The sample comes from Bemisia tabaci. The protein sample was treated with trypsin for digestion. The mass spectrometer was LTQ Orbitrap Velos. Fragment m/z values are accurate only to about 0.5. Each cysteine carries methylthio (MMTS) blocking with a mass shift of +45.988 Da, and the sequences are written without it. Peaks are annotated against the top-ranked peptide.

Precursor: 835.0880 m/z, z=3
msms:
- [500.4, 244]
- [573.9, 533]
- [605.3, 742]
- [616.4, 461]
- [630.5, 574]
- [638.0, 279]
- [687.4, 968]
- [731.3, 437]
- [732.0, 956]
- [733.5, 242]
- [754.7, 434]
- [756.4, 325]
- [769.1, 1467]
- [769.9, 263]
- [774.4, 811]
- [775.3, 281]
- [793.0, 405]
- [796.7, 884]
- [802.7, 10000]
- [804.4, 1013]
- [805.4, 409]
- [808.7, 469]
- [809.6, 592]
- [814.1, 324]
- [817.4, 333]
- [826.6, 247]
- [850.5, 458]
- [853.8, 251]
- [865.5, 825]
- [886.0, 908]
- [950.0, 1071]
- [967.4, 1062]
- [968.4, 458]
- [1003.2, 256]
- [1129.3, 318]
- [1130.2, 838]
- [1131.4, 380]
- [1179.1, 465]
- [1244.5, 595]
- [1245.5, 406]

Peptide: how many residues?
The peptide has 21 residues.

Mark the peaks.
y5 = 605.3, y6 +Q = 733.5, y7 +A = 804.4, y8 +Y = 967.4, y10 +NY = 1244.5, y14++ = 865.5, b5 = 616.4, b7 +SA = 774.4, b9++ +PQ = 500.4, b10++ +M(+15.99) = 573.9, b11++ +I = 630.5, b12++ +N = 687.4, b13++ +Y = 769.1, b14++ +Y = 850.5, b15++ +A = 886.0, b16++ +Q = 950.0, b20++ = 1179.1, b7-H2O = 756.4, b7 iso1 = 775.3, y7 iso1 = 805.4, y8 iso1 = 968.4, y10 iso1 = 1245.5

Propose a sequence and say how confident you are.
VLEHHSAPQM(+15.99)INYYAQPYVVK
Confidence: confident

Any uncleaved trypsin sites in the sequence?
No, none.

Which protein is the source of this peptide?
Cuticular protein (BEMITA_LOCUS11999, A0A9P0F5W7), residues 126 to 146.

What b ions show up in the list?
b5, b7, b9, b10, b11, b12, b13, b14, b15, b16 and b20.